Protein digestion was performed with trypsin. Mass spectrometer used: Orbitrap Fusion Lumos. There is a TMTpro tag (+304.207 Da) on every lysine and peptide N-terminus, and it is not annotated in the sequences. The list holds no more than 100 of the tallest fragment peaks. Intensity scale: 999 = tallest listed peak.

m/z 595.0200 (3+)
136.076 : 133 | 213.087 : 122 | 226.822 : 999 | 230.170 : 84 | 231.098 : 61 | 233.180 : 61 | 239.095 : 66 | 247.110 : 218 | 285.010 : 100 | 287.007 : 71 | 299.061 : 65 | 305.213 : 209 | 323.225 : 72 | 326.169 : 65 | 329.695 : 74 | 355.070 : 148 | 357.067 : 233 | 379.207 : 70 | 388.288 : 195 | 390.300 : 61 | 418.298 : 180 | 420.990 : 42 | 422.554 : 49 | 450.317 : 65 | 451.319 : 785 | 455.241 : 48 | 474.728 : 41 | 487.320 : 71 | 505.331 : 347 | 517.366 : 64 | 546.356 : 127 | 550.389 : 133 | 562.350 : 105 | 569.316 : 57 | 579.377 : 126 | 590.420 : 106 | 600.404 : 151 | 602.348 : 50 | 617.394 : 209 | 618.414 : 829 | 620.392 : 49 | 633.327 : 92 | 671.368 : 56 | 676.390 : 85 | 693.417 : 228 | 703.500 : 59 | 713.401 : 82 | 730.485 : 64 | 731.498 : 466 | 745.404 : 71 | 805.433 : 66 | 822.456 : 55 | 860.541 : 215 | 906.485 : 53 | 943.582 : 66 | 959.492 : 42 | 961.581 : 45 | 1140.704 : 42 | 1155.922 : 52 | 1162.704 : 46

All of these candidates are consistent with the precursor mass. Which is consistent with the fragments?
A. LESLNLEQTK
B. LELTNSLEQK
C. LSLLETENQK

The answer is C. Matched ions (b and y): 2 for A, 3 for B and 10 for C.

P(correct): 0.99
Peak identities: {"y1": 451.319, "y2": 579.377, "y3": 693.417, "y4": 822.456, "b1": 418.298, "b2": 505.331, "b3": 618.414, "b4": 731.498, "b5": 860.541, "b6": 961.581, "y2-NH3": 562.350, "y3-NH3": 676.390, "y4-NH3": 805.433, "y5-NH3": 906.485, "b2-H2O": 487.320, "b3-H2O": 600.404, "b6-H2O": 943.582, "a1": 390.300, "a3": 590.420, "a4": 703.500, "internal-ET-H2O": 213.087, "internal-ET": 231.098, "whole tag": 305.213}